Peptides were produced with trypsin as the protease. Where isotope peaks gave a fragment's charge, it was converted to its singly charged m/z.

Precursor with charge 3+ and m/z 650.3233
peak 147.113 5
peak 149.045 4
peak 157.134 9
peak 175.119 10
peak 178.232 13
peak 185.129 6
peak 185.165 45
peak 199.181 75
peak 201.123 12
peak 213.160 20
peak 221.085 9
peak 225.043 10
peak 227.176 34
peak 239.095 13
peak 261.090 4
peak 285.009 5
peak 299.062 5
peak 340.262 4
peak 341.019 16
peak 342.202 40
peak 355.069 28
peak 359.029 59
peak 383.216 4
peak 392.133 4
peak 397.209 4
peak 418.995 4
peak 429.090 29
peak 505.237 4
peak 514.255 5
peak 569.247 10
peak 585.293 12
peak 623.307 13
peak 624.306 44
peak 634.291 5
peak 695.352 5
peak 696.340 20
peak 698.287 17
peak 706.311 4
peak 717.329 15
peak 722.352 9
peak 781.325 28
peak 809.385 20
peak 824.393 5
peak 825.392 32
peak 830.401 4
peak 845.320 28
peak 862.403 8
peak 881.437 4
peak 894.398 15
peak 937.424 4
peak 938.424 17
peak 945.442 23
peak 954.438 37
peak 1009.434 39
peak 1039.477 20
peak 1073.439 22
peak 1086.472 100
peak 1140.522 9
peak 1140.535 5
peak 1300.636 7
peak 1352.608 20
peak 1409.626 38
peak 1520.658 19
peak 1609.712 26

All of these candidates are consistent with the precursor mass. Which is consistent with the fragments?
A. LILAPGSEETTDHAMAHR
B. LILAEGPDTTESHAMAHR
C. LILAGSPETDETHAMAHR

Answer: B

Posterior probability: 99%
Fragment assignments:
175.119,y1
199.181,a2
227.176,b2
340.262,b3
383.216,y3
514.255,y4
585.293,y5
722.352,y6
809.385,y7
938.424,y8
1039.477,y9
1140.522,y10
1352.608,y12
1409.626,y13
1520.658,y14-H2O
1609.712,y15